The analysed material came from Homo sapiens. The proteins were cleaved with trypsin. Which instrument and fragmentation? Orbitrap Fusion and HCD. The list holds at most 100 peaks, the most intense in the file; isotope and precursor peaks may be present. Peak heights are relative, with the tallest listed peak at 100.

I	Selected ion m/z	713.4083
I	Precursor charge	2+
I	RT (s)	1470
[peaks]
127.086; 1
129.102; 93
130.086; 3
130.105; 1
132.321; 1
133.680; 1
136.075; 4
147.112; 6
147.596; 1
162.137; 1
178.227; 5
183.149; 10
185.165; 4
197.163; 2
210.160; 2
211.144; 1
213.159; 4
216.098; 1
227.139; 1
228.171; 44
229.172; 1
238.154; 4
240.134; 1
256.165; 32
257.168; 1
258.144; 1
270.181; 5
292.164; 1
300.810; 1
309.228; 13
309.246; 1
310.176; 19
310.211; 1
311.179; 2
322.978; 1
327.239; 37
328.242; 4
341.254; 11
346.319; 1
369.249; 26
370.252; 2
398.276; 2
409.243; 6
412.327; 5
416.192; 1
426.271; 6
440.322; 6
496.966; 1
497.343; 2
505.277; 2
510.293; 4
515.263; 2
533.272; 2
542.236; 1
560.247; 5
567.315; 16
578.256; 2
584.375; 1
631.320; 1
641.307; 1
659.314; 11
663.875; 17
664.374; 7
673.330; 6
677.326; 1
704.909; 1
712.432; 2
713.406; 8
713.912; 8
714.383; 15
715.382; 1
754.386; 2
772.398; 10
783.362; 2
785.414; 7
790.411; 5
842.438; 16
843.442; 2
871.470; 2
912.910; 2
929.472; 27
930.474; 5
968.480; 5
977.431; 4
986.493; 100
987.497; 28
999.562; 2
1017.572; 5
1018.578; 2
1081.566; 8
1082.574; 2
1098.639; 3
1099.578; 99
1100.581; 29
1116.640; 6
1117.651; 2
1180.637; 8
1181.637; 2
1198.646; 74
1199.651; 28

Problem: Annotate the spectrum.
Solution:
  147.112 y1 +K
  310.176 y2 +Y
  409.243 y3 +V
  510.293 y4 +T
  567.315 y5 +G
  785.414 y7 +AF
  842.438 y8 +G
  929.472 y9 +S
  986.493 y10 +G
  1099.578 y11 +L
  1198.646 y12 +V
  663.875 y13++ +K
  228.171 b2 +VK
  327.239 b3 +V
  440.322 b4 +L
  497.343 b5 +G
  584.375 b6 +S
  1017.572 b11
  1116.640 b12 +V
  129.102 y1-H2O
  130.086 y1-NH3
  292.164 y2-H2O
  968.480 y10-H2O
  1081.566 y11-H2O
  1180.637 y12-H2O
  210.160 b2-H2O
  211.144 b2-NH3
  309.228 b3-H2O
  310.211 b3-NH3
  999.562 b11-H2O
  1098.639 b12-H2O
  412.327 a4
  713.406 precursor++
  185.165 int(VL-CO)
  213.159 int(VL)
  216.098 int(SGA)
  240.134 int(LGS-H2O)
  258.144 int(LGS)
  270.181 int(VLG)
  341.254 int(KVL)
  398.276 int(KVLG)
  136.075 imm(Y)
  130.105 y1-H2O 13C
  229.172 b2 13C
  311.179 y2 13C
  328.242 b3 13C
  664.374 y13++ 13C
  713.912 precursor++ 13C
  843.442 y8 13C
  930.474 y9 13C
  987.497 y10 13C
  1018.578 b11 13C
  1082.574 y11-H2O 13C
  1100.581 y11 13C
  1117.651 b12 13C
  1181.637 y12-H2O 13C
  1199.651 y12 13C

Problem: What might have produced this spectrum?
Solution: VKVLGSGAFGTVYK (firm)

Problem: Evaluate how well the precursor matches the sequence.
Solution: A theoretical m/z of 713.4087 puts the error at -0.5 ppm.

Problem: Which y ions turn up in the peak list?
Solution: y1, y2, y3, y4, y5, y7, y8, y9, y10, y11, y12 and y13.

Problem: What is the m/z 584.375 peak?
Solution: m/z 584.375 corresponds to b6, i.e. the first 6 residues (VKVLGS), charge 1+.

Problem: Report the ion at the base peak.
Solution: The peak at m/z 986.493 belongs to y10, i.e. the last 10 residues (GSGAFGTVYK), charge 1+.